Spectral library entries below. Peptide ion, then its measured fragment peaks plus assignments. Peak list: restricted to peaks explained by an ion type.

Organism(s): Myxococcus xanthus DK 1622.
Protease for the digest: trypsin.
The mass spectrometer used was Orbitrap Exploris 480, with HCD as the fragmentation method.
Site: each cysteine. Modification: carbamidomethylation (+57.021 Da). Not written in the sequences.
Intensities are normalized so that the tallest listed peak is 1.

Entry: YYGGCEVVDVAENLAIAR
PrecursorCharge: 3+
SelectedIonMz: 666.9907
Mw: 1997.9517
mzs: [286.138,299.139,314.171,315.130,327.134,359.241,385.210,404.124,430.277,543.362,601.213,657.405,730.252,768.442,769.426,786.449,801.322,811.307,829.315,839.472,840.459,857.484,928.387,956.552,1043.414,1071.581,1142.474,1170.644,1213.512]
intensities: [0.05,0.32,0.08,0.10,0.13,0.40,0.09,0.06,1.00,0.31,0.05,0.71,0.33,0.07,0.14,0.78,0.11,0.06,0.51,0.05,0.21,0.93,0.18,0.16,0.69,0.39,0.17,0.19,0.06]
ion: ["int(DVA)","a2","int(VVD)","int(AEN)","b2","y3","y7-17^2+","int(GGCE)","y4","y5","b5","y6","b6","y7-18","y7-17","y7","a7","b7-18","b7","y8-18","y8-17","y8","b8","y9","b9","y10","b10","y11","b11"]
Est. probability: 99%

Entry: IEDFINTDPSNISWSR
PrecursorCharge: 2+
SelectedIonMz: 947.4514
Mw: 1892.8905
mzs: [261.159,262.151,263.102,358.161,374.137,375.202,376.186,392.145,444.208,448.230,477.234,487.219,505.229,535.262,590.318,618.314,630.293,648.345,686.833,732.358,762.394,815.397,817.379,833.408,849.423,928.465,938.946,1061.501,1162.547,1258.587,1259.571,1276.591,1359.647,1372.657,1389.678,1536.745,1537.739,1651.776]
intensities: [0.05,0.16,0.14,0.62,0.03,0.03,0.14,0.20,0.03,0.09,0.40,0.05,0.55,0.35,0.15,0.15,0.04,0.07,0.03,0.06,0.05,0.03,0.03,0.05,0.05,0.04,0.08,0.44,0.35,0.10,0.24,1.00,0.03,0.06,0.32,0.05,0.06,0.08]
ion: ["int(FI)","y2","int(DF)","b3","int(EDF-18)","int(FIN)","int(DFI)","int(EDF)","int(INTD)","y3","a4","b4-18","b4","y4","a5","b5","y11-17^2+","y5","y12-17^2+","b6","y6","b7-18","y14-18^2+","b7","y7","y8-18","precursor-17^2+","y9","y10","y11-18","y11-17","y11","b12","y12-17","y12","y13","y13 isotope","y14"]
Est. probability: 99%

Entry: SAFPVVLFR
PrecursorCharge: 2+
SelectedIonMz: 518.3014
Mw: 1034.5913
mzs: [296.196,306.146,322.189,365.734,435.270,439.268,534.340,633.408,730.461,877.529]
intensities: [0.06,0.05,0.04,0.49,0.08,0.14,0.33,0.22,1.00,0.09]
ion: ["int(PVV)","b3","y2","y6^2+","y3","y7^2+","y4","y5","y6","y7"]
Est. probability: 99%